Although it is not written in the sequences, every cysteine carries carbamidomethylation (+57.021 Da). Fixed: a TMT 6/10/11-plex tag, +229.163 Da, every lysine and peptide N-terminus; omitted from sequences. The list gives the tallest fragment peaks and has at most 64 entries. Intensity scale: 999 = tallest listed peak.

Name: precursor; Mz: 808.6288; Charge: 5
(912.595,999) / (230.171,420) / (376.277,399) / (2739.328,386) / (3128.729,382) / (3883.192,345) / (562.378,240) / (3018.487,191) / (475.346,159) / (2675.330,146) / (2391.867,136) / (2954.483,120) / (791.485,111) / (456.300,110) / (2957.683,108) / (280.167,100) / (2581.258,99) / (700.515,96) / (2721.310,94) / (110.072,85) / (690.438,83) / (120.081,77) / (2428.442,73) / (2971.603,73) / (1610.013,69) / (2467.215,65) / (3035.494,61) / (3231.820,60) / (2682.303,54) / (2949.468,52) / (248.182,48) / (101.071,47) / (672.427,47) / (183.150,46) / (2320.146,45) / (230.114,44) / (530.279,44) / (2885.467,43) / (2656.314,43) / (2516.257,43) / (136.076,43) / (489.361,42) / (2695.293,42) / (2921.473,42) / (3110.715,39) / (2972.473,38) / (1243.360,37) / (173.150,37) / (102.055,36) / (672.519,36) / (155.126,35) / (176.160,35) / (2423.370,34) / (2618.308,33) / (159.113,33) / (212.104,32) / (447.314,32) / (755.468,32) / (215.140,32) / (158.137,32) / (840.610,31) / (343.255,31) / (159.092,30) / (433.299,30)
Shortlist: {"SEM[+15.9949]TPEELQKREEEEFNTGPLSVLTQSVK": 0.90}
Modifications: oxidation on M3; Chemical formula: C166[13C]12H291N40[15N]3O60S; Monoisotopic mass: 4038.1076 Da; Precursor error: +0.0 ppm; Share of listed intensity explained: 43%; Bond coverage: 11 of 28; Species: Homo sapiens; Neutral mass: 4038.108 Da; Residues whose order the peaks leave open: S1-E15, P20-L21, S22-L24
Annotation:
mz,ion
101.071,imm(Q)
102.055,imm(E)
120.081,imm(F)
230.171,intact tag
376.277,y1
475.346,y2
562.378,y3
672.427,y4-H2O
690.438,y4
791.485,y5
2320.146,b15
2467.215,b16
2581.258,b17
2618.308,b18-CH4SO
2675.330,b19-CH4SO
2682.303,b18
2721.310,b19-H2O
2739.328,b19
2885.467,b21-CH4SO
2921.473,a21
2949.468,b21
3018.487,b22-H2O

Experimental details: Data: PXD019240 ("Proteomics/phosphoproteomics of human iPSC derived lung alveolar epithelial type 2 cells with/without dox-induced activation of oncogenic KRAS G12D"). Sample: Homo sapiens. Sample conditions: strain: iPSC line with NKX2-1 GFP and SFTPC tdTomato reporters; material: iPSC-derived alveolar epithelial type 2 cells; genotype: doxycycline-inducible KRAS G12D in AAVS1; extract: whole proteome; tmt mix: doxycycline vs vehicle. Enzymatic digestion was performed using trypsin. Tandem mass spectra were obtained on Q Exactive HF-X. Fragment m/z values are singly charged equivalents where a charge could be assigned, and as recorded otherwise.